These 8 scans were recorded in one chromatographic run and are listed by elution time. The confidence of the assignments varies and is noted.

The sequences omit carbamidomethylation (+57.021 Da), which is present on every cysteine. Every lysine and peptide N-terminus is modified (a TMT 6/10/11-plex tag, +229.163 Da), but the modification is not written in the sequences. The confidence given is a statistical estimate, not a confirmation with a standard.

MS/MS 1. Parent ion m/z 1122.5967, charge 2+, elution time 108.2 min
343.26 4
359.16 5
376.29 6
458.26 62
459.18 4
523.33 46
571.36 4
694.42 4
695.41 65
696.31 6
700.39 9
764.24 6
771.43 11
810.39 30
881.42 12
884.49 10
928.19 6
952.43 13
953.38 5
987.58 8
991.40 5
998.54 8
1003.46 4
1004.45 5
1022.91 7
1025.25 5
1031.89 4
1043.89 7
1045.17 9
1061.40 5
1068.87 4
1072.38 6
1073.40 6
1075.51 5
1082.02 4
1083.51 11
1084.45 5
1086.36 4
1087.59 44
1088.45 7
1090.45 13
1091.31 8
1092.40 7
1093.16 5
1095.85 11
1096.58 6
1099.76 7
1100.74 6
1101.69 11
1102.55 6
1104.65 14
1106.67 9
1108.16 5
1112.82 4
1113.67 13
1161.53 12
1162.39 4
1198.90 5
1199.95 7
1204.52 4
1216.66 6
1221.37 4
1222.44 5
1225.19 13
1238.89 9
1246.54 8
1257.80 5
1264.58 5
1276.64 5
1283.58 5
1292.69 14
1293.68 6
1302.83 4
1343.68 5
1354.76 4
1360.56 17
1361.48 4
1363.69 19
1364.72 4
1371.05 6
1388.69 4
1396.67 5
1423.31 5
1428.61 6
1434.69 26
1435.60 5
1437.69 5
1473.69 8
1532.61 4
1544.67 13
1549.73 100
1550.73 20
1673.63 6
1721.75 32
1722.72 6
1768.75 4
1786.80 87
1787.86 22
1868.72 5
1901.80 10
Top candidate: LN(deam)LEAINYMAADGDFK
Confidence: confident
Modifications: deamidation on N2
Backbone bonds with an ion: 14 of 15
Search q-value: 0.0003
Annotation: 343.26 -> b1 | 359.16 -> y1-NH3 | 376.29 -> y1 | 458.26 -> b2 | 459.18 -> b2+i | 523.33 -> y2 | 571.36 -> b3 | 695.41 -> y4 | 696.31 -> y4+i | 700.39 -> b4 | 771.43 -> b5 | 810.39 -> y5 | 881.42 -> y6 | 884.49 -> b6 | 952.43 -> y7 | 953.38 -> y7+i | 998.54 -> b7 | 1083.51 -> y8 | 1084.45 -> y8+i | 1113.67 -> p-H2O(2+) | 1161.53 -> b8 | 1162.39 -> b8+i | 1246.54 -> y9 | 1292.69 -> b9 | 1293.68 -> b9+i | 1360.56 -> y10 | 1361.48 -> y10+i | 1363.69 -> b10 | 1364.72 -> b10+i | 1434.69 -> b11 | 1435.60 -> b11+i | 1473.69 -> y11 | 1532.61 -> b12-NH3 | 1544.67 -> y12 | 1549.73 -> b12 | 1550.73 -> b12+i | 1721.75 -> b14 | 1722.72 -> b14+i | 1768.75 -> y14-H2O | 1786.80 -> y14 | 1787.86 -> y14+i | 1868.72 -> b15 | 1901.80 -> y15

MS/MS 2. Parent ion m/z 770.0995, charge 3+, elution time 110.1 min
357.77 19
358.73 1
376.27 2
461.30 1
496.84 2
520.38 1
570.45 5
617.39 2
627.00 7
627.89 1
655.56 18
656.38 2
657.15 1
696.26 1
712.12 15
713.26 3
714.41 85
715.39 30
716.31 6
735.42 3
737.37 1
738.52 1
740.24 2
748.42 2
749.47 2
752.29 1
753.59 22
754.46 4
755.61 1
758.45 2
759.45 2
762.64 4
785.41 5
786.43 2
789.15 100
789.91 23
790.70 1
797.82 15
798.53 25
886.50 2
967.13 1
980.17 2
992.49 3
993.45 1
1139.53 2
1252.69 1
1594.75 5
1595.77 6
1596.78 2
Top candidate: ENN(deam)AVYAFLGLTAPPGSK
Confidence: possible
Lower-ranked matches: EN(deam)NAVYAFLGLTAPPGSK - possible
Annotation (first sequence): 357.77 -> y5(2+) | 376.27 -> y1 | 496.84 -> b7(2+) | 617.39 -> y4 | 627.00 -> b9(2+) | 655.56 -> b10(2+) | 712.12 -> b11(2+) | 714.41 -> y5 | 715.39 -> y5+i | 753.59 -> b12-H2O(2+) | 762.64 -> b12(2+) | 785.41 -> y6 | 786.43 -> y6+i | 789.15 -> b13-H2O(2+) | 797.82 -> b13(2+) | 992.49 -> b7 | 993.45 -> b7+i | 1139.53 -> b8 | 1594.75 -> b13 | 1595.77 -> b13+i

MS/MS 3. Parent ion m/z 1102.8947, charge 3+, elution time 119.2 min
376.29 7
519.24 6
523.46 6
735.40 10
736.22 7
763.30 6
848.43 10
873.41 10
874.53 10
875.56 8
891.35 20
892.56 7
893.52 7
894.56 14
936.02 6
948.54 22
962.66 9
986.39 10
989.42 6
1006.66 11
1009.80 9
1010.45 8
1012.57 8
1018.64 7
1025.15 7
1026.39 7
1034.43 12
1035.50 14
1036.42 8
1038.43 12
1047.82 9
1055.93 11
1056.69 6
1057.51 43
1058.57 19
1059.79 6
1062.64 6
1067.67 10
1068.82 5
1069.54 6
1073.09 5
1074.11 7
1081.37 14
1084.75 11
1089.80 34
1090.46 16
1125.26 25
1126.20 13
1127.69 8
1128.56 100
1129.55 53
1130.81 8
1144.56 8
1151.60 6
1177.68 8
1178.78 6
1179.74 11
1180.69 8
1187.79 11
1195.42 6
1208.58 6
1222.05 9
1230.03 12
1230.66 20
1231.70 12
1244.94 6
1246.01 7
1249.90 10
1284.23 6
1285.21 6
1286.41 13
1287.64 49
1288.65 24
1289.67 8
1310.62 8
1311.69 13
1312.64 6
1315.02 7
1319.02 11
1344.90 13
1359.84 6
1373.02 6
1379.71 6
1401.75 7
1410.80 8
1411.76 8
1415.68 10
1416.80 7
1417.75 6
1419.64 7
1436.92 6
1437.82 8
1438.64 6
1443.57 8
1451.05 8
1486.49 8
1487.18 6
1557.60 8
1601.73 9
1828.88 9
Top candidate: QLGCGGALAAPGGAFFGEGAGPVWLSELACR at M+1
Confidence: confident
Modifications: only the fixed ones
Backbone bonds with an ion: 15 of 30
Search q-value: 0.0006
Annotation: 519.24 -> y4 | 735.40 -> y6 | 848.43 -> y7 | 873.41 -> b7 | 948.54 -> y17(2+) | 986.39 -> b8 | 1012.57 -> y19(2+) | 1034.43 -> y8 | 1038.43 -> b21(2+) | 1057.51 -> b9 | 1058.57 -> b9+i | 1089.80 -> y21(2+) | 1125.26 -> y22(2+) | 1127.69 -> b23-H2O(2+) | 1128.56 -> b10 | 1129.55 -> b10+i | 1151.60 -> y23-H2O(2+) | 1230.03 -> b24(2+) | 1230.66 -> y10 | 1231.70 -> y10+i | 1286.41 -> b25(2+) | 1287.64 -> y11 | 1288.65 -> y11+i | 1311.69 -> a13 | 1410.80 -> b14 | 1411.76 -> b14+i | 1415.68 -> y13 | 1416.80 -> y13+i | 1486.49 -> b29(2+) | 1601.73 -> y15

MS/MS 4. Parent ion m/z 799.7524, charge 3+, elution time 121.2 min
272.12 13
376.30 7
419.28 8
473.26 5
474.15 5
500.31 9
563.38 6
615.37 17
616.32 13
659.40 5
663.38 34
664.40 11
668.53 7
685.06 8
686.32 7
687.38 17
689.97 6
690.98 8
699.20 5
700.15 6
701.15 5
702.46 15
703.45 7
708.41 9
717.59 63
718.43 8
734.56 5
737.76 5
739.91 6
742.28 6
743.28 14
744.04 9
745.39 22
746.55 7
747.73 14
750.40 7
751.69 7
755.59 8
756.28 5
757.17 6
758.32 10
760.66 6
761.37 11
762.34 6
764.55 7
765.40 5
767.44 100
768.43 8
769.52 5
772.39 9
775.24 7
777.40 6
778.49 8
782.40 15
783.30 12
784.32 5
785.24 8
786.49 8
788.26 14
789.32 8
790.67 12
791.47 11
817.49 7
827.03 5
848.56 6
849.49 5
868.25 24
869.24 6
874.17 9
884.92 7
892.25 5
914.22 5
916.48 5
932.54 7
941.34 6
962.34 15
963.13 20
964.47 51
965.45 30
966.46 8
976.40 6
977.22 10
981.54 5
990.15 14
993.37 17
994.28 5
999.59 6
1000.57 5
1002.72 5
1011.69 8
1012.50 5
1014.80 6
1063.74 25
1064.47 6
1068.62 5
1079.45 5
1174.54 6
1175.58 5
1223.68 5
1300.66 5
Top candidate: TFGGAPGFPLGS(ph)PLSSPVFPR
Confidence: likely
Lower-ranked matches: TFGGAPGFPLGSPLSS(ph)PVFPR - unlikely; TFGGAPGFPLGSPLS(ph)SPVFPR - unlikely
Annotation (first sequence): 272.12 -> y2 | 419.28 -> y3 | 500.31 -> y4-H2O or y9(2+) | 563.38 -> y11-H3PO4(2+) | 615.37 -> y5 | 663.38 -> b5 | 664.40 -> b5+i | 702.46 -> y6 | 703.45 -> y6+i | 708.41 -> y13-H2O(2+) | 717.59 -> y13(2+) | 767.44 -> p-H3PO4(3+) | 772.39 -> y7-NH3 | 817.49 -> b7 | 868.25 -> y16(2+) | 964.47 -> b8 | 965.45 -> b8+i | 990.15 -> b18(2+) | 999.59 -> y9 | 1063.74 -> b19(2+) | 1068.62 -> y10-H3PO4 | 1223.68 -> y11 | 1300.66 -> b12-H3PO4

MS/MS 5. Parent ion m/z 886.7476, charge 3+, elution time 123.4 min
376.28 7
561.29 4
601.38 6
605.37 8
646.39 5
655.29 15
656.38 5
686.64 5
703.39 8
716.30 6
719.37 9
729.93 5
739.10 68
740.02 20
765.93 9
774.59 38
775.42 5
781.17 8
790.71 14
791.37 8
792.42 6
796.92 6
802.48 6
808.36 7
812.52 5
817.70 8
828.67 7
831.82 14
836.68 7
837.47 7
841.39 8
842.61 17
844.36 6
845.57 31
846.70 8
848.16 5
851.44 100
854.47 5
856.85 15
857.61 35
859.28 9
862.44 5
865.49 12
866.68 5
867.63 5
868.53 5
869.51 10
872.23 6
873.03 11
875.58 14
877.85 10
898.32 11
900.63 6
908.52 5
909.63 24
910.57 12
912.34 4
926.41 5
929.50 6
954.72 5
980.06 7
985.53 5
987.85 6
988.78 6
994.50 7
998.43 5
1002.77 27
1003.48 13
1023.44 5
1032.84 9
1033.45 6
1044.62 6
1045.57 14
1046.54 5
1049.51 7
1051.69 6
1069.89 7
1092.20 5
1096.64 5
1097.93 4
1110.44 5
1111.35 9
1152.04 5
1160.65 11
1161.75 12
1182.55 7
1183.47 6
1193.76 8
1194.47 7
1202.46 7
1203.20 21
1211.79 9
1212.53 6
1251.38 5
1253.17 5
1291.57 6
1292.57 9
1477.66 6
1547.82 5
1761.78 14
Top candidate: VYINYYDMNAANVGWN(deam)N(deam)STFA
Confidence: likely
Lower-ranked matches: VYINYYDMNAAN(deam)VGWNN(deam)STFA - unlikely; VYINYYDMNAAN(deam)VGWN(deam)NSTFA - unlikely
Annotation (first sequence): 605.37 -> b3 | 655.29 -> y6 | 656.38 -> y6+i | 719.37 -> b4 | 739.10 -> b10(2+) | 774.59 -> b11(2+) | 831.82 -> b12(2+) | 841.39 -> y7 | 865.49 -> b5-NH3 | 866.68 -> b5-NH3+i | 898.32 -> y8 | 909.63 -> b14(2+) | 1002.77 -> b15(2+) | 1045.57 -> b6 | 1046.54 -> b6+i | 1111.35 -> y10 | 1160.65 -> b7 | 1182.55 -> y11 | 1183.47 -> y11+i | 1211.79 -> b19(2+) | 1291.57 -> b8 | 1547.82 -> b11

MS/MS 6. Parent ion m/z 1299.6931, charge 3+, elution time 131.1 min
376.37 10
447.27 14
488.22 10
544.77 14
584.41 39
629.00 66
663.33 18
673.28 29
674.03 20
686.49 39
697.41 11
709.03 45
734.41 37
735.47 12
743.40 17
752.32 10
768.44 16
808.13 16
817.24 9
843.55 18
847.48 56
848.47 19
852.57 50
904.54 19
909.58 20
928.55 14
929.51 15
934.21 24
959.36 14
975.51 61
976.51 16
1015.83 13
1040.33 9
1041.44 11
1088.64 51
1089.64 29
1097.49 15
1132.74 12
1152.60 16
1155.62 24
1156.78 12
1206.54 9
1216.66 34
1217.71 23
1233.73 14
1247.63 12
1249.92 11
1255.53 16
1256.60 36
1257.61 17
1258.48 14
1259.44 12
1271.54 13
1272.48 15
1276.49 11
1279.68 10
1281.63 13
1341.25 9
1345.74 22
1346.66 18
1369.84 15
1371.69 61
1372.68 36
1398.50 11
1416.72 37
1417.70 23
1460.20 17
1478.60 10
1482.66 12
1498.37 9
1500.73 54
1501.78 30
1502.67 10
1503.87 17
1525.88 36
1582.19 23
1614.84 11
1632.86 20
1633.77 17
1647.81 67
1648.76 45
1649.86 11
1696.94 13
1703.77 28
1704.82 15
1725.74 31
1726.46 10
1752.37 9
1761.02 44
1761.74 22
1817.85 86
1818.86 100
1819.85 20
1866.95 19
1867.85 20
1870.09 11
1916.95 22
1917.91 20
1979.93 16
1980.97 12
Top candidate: FQSAAIGALQEASEAYLVGLFEDTN(deam)LCAIHAK
Confidence: unlikely
Lower-ranked matches: FQSAAIGALQEASEAYLVGLFEDTNLCAIHAK at M+1 - unlikely
Annotation (first sequence): 376.37 -> y1 | 447.27 -> y2 | 488.22 -> b2-NH3 or b8(2+) | 584.41 -> y3 | 663.33 -> b4 | 697.41 -> y4 | 709.03 -> b12(2+) | 734.41 -> b5 | 735.47 -> b5+i | 768.44 -> y5 | 847.48 -> b6 | 848.47 -> b6+i | 852.57 -> b15(2+) | 904.54 -> b7 | 928.55 -> y6 | 934.21 -> b16(2+) | 975.51 -> b8 | 976.51 -> b8+i | 1040.33 -> b18(2+) | 1041.44 -> y7 | 1088.64 -> b9 | 1089.64 -> b9+i | 1097.49 -> y17(2+) | 1216.66 -> b10 | 1217.71 -> b10+i | 1257.61 -> y9 | 1258.48 -> y9+i | 1276.49 -> y21(2+) | 1341.25 -> y22(2+) | 1345.74 -> b11 | 1346.66 -> b11+i | 1371.69 -> b24(2+) | 1372.68 -> y10 | 1416.72 -> b12 | 1417.70 -> b12+i | 1503.87 -> b13 | 1525.88 -> y26(2+) | 1582.19 -> y27(2+) | 1614.84 -> b14-H2O | 1632.86 -> b14 | 1633.77 -> b14+i | 1648.76 -> y12 | 1649.86 -> y12+i | 1696.94 -> y30(2+) | 1703.77 -> b15 | 1704.82 -> b15+i | 1725.74 -> b30(2+) | 1761.02 -> y31(2+) | 1761.74 -> y13 or b31(2+) | 1818.86 -> y14 | 1819.85 -> y14+i | 1866.95 -> b16 | 1867.85 -> b16+i | 1979.93 -> b17 | 1980.97 -> b17+i

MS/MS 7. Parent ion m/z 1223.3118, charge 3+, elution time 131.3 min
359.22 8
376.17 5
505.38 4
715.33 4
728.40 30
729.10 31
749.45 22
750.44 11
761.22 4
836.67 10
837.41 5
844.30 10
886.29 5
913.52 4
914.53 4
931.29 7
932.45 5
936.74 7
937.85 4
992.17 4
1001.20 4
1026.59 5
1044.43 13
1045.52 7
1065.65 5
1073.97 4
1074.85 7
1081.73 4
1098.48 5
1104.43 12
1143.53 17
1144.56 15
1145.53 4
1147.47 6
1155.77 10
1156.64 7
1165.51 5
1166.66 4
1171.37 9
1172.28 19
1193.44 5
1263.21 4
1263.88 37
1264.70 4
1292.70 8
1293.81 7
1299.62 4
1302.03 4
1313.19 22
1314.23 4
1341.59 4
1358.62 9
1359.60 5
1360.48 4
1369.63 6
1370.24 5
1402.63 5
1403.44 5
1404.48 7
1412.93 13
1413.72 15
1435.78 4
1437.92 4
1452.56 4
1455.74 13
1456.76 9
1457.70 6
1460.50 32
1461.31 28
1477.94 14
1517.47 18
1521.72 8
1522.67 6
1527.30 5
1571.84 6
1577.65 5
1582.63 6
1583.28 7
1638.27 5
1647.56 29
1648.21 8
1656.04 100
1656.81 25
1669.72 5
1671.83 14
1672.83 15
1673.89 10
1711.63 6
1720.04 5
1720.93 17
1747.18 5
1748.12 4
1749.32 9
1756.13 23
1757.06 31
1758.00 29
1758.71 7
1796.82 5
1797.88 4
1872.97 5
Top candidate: no peptide assigned

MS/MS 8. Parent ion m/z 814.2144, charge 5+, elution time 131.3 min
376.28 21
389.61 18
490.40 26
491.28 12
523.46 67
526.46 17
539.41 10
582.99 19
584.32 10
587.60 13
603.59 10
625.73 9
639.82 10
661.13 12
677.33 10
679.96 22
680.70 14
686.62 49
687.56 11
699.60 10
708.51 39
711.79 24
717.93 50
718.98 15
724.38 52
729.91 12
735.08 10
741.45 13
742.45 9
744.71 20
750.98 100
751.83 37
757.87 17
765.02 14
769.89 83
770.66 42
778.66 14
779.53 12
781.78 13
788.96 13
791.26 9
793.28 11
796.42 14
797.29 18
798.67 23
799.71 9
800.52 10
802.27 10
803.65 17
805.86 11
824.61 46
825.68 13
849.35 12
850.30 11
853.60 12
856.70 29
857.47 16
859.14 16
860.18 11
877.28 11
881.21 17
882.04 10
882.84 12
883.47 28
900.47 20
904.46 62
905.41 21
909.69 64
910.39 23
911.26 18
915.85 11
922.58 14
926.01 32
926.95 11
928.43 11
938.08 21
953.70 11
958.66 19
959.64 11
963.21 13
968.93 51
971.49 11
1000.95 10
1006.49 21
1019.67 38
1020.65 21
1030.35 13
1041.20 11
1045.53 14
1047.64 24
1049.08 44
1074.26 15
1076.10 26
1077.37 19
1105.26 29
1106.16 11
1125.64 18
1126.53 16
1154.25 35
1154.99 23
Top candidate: FQSSAVMALQEACEAYLVGLFEDTNLCAIHAK with a sodium ion in place of a proton (+21.982 Da) (unlocalised)
Confidence: probable
Annotation: 376.28 -> y1 | 584.32 -> y3 | 686.62 -> y10(2+) | 750.98 -> y11(2+) | 824.61 -> y12(2+) | 849.35 -> b6 | 909.69 -> y14(2+) | 926.01 -> y22(3+) | 928.43 -> y6 | 1019.67 -> b16(2+) | 1076.10 -> b17(2+) | 1125.64 -> b18(2+) | 1154.25 -> b19(2+)

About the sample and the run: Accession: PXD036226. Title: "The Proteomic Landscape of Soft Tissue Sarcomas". Sample: Homo sapiens. FFPE deparaffinisation, heat lysis, FASP trypsin digestion, TMT 11-plex labelling with pooled reference (131C), high-pH reversed-phase fractionation into 10 fractions, nanoLC on C18 50 cm, Orbitrap Fusion Lumos SPS-MS3. Sample conditions: material: formalin-fixed paraffin-embedded tumour tissue; clinical group: soft tissue sarcoma; mixed: 10 sarcoma patient samples plus pooled reference; fraction: high-pH fraction 05. The proteins underwent trypsin digestion. Fragmentation by CID; spectra measured on Orbitrap Fusion Lumos. Fragment m/z values are accurate only to about 0.5.